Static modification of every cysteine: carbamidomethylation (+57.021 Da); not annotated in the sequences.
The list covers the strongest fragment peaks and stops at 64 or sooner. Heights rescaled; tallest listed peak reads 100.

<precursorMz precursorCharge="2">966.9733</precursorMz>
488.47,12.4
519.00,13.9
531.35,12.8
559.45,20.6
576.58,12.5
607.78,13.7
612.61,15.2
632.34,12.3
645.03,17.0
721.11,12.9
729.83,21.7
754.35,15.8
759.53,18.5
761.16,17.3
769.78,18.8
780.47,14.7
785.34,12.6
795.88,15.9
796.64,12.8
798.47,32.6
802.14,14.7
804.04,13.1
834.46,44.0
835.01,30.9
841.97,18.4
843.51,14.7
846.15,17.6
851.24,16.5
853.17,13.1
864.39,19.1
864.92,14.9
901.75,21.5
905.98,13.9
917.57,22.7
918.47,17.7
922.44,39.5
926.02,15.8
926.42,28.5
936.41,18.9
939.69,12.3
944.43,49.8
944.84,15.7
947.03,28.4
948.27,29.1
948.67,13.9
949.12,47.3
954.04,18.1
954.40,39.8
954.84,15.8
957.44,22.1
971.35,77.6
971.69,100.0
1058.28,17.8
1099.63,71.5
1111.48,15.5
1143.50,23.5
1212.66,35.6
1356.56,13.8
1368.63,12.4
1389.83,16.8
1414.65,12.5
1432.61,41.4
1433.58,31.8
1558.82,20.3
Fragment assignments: [(488.47, "y5"), (559.45, "y6 +A"), (759.53, "y8 +SL"), (971.69, "y10 +PD"), (1099.63, "y11 +Q"), (1212.66, "y12 +L"), (834.46, "b9"), (1558.82, "b16"), (944.43, "b10-H2O")]
Best candidate: SSGATDTTLQPDSLAINGGK (confidence 90%)
Mods: none | Chemical formula: C79H133N23O33 | Monoisotopic mass: 1931.9436 Da | Precursor mass error: -6.0 ppm | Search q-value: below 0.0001 | Protein: Uncharacterized protein (AB1Y20_008400, A0AB34IT06) | Residues: 409-428 | Taxon: Prymnesium parvum | Order not fixed by the main ion series: S1-T8, P11-D12, S13-L14, N17-K20

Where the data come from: The sample originates from Prymnesium parvum. The sample: strain: 12B1; material: lyophilized cell pellet; extract: tryptic peptides (urea/SDS lysate). Enzymatic digestion was performed using trypsin. The spectra come from Orbitrap Fusion, and fragmentation was by CID. Fragment masses are of low resolution, good to about 0.5 m/z.